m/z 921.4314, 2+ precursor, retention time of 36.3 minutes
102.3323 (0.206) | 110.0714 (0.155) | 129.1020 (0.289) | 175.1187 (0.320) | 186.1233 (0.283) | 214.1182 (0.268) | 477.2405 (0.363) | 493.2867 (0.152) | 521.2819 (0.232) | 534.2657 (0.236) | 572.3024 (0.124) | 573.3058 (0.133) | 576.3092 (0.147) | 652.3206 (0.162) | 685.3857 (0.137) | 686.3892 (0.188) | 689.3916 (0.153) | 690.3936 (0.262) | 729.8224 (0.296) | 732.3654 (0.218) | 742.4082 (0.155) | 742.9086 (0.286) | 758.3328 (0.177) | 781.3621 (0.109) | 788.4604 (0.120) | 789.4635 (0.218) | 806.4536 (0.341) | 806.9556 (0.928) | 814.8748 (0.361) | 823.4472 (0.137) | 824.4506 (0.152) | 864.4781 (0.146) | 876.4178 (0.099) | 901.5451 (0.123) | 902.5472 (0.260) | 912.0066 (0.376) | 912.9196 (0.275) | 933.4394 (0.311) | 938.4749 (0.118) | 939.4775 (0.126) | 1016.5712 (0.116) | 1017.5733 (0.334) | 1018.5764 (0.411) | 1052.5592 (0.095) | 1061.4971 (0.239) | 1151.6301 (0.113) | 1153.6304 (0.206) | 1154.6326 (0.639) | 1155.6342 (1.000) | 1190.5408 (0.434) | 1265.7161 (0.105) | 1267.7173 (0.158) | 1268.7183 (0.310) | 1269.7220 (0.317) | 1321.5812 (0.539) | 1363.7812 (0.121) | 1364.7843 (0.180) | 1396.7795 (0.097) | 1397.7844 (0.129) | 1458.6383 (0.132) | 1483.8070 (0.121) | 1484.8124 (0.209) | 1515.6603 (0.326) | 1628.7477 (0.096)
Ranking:
#1 NVLGHMQ(+0.98)QGGSPTPFDR	confident, 99%
PTMs: deamidation on Q7
Calculated monoisotopic mass: 1840.8526 Da
Precursor mass error: -2.4 ppm
Intensity explained: 35%
Cleavages seen: 11 of 16
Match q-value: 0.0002
Protein match: ATP-dependent 6-phosphofructokinase, muscle type (PFKM, P08237)
Location: 657-673
Protein's organism: Homo sapiens
Precursor neutral mass: 1840.848 Da
Order not shown by the fragments: N1-V2, G10-S11, P12-T13, P14-D16
Identified fragments:
110.0714	imm(H)
175.1187	y1
186.1233	a2
214.1182	b2
493.2867	a5
521.2819	b5
534.2657	y4
652.3206	b6
729.8224	y13^2
732.3654	y6
758.3328	y14^2
781.3621	b7
814.8748	y15^2
876.4178	y8
912.9196	parent-17^2
933.4394	y9
1061.4971	y10
1190.5408	y11
1321.5812	y12
1458.6383	y13
1515.6603	y14
1628.7477	y15

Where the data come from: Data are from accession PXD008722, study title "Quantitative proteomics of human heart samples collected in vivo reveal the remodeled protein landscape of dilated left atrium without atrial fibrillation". Species of origin: Homo sapiens. Conditions of this sample: material: right atrium biopsy; clinical group: mitral valve regurgitation; fraction: 12. Digested with trypsin. Measured on Q Exactive (HCD).